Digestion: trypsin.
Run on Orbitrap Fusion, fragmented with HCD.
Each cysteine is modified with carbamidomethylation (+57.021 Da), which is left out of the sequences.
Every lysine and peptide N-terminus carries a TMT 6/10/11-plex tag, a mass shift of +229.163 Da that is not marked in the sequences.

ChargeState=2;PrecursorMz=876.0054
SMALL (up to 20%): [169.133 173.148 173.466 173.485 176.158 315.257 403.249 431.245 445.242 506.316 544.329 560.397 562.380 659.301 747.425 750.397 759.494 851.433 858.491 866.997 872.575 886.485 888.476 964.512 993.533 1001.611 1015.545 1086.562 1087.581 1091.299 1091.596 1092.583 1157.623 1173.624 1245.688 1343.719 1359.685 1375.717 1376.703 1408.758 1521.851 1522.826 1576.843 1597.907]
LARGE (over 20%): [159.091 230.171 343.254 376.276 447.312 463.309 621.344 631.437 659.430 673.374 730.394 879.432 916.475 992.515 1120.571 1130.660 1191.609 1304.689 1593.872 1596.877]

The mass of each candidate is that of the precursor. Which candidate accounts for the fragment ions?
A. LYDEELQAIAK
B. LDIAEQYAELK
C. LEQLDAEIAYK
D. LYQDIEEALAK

A, which is LYDEELQAIAK. In terms of matched b and y ions, the counts are 19 for A, 4 for B, 4 for C and 12 for D.

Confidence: secure, 99%
Marked peaks:
230.171 intact tag
315.257 a1
343.254 b1
376.276 y1
447.312 y2
506.316 b2
560.397 y3
621.344 b3
631.437 y4
759.494 y5
851.433 a5
866.997 precursor-18^2
872.575 y6
879.432 b5
964.512 a6
992.515 b6
1001.611 y7
1092.583 a7
1120.571 b7
1130.660 y8
1191.609 b8
1245.688 y9
1304.689 b9
1375.717 b10
1408.758 y10